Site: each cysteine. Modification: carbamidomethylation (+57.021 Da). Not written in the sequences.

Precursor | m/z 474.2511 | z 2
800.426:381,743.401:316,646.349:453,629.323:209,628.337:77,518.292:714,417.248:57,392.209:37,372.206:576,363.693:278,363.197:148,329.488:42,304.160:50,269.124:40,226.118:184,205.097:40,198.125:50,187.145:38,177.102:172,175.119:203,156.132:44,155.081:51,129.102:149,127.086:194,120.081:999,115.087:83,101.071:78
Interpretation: FGPQTLER 0.99
Modifications: none
Theoretical neutral mass: 946.4872 Da
Bonds covered: 7 of 7
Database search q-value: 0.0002
Residues whose order the peaks leave open: none
Assignments: 101.071 (imm(Q)), 120.081 (imm(F)), 127.086 (internal GP-CO), 155.081 (internal GP), 175.119 (y1), 177.102 (a2), 198.125 (internal PQ-CO), 205.097 (b2), 226.118 (internal PQ), 304.160 (y2), 363.197 (y6-H2O++), 363.693 (y6-NH3++), 372.206 (y6++), 417.248 (y3), 518.292 (y4), 628.337 (y5-H2O), 629.323 (y5-NH3), 646.349 (y5), 743.401 (y6), 800.426 (y7)

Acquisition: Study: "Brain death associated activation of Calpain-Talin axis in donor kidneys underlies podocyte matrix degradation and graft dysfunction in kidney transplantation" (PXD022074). Source organism: Homo sapiens. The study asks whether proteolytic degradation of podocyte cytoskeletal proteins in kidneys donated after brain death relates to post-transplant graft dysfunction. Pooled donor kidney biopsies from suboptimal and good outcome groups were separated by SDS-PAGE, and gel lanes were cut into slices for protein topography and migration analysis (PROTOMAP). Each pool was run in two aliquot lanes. Conditions of this sample: run type: fraction series; material: kidney cortex biopsy, pooled; fraction: gel slice 03. The digestion used trypsin. The instrument in this experiment was Q Exactive HF.